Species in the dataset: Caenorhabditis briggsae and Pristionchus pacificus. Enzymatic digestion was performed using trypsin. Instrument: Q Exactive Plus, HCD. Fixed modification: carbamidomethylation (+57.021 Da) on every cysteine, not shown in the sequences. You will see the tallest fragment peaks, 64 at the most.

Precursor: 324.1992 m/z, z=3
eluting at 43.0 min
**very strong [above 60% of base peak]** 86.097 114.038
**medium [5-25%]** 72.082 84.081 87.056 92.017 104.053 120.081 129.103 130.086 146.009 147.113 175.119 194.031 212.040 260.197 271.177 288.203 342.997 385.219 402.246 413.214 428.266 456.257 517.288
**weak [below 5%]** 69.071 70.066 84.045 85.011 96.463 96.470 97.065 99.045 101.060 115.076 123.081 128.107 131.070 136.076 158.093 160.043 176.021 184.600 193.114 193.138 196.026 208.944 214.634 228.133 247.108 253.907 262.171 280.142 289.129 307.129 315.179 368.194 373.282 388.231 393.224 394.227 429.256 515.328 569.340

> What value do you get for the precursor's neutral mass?
The calculation (m/z − 1.00728) × 3 returns 969.576 Da.

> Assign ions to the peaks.
y1: 175.12
y2: 288.20
y3: 402.25
y4: 515.33
y7^2: 429.26
b3: 385.22
b3^2: 193.11
b4: 456.26
b5: 569.34
y1-17: 158.09
y2-17: 271.18
b3-17: 368.19
b3-17^2: 184.60
internal LN: 228.13
imm. L/I: 86.10
imm. N: 87.06

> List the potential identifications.
LRDALNLR
Posterior probability: 0.99
Runners-up: none

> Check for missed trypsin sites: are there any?
Missed after R2; count 1.

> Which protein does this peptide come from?
Lmn-1 (WBGene00204950, A0A2A6BL76, Pristionchus pacificus), residues 95 to 102.